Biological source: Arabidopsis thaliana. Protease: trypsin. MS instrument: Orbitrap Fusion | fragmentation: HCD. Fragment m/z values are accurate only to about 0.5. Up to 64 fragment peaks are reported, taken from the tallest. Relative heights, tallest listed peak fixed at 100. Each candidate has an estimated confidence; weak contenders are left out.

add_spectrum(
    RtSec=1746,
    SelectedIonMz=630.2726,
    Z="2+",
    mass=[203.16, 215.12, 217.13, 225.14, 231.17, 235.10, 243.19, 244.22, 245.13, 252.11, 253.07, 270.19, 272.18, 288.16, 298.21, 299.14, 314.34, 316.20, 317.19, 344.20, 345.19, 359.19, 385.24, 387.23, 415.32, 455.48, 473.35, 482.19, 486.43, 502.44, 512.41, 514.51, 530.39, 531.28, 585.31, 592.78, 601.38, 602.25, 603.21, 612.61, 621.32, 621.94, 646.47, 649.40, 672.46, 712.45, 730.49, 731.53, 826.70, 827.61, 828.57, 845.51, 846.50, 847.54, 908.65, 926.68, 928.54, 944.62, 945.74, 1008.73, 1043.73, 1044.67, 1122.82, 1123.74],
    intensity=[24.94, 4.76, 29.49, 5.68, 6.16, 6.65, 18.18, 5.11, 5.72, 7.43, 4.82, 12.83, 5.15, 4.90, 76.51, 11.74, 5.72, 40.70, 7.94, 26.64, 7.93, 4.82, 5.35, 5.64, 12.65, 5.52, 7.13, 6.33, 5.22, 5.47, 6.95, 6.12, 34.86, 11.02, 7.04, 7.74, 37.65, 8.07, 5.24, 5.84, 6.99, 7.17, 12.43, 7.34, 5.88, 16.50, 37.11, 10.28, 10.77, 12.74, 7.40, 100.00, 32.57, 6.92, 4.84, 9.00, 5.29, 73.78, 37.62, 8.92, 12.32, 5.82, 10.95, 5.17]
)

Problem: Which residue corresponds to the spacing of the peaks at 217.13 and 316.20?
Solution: The difference is 99.07, which corresponds to valine (V), residue mass 99.07.

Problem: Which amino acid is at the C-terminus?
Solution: The residue is histidine (H).

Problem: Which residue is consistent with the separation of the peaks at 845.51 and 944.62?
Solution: Measured gap 99.11 versus residue mass 99.07: a match to valine (V).

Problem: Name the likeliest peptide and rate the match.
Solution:
1. DTVVDEAGETSH [firm, 99%]

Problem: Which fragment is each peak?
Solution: 217.13 -> b2, 225.14 -> y2-H2O, 243.19 -> y2, 288.16 -> a3, 298.21 -> b3-H2O, 316.20 -> b3, 344.20 -> y3, 387.23 -> a4, 415.32 -> b4, 473.35 -> y4, 502.44 -> a5, 530.39 -> y5 or b5, 601.38 -> y6, 602.25 -> y6 iso1, 712.45 -> b7-H2O or y7-H2O, 730.49 -> y7 or b7, 845.51 -> y8, 846.50 -> y8 iso1, 944.62 -> y9, 945.74 -> y9 iso1, 1043.73 -> y10, 1044.67 -> y10 iso1

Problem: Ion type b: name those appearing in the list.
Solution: b2, b3 and b4.

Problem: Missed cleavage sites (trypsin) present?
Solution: None.

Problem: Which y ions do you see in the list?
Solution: y2, y3, y4, y6, y8, y9 and y10.

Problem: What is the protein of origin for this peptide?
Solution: Protein REDUCED CHLOROPLAST COVERAGE 1 (REC1, F4HS99), residues 158 to 169 (not unique: other genes encoding it, 4).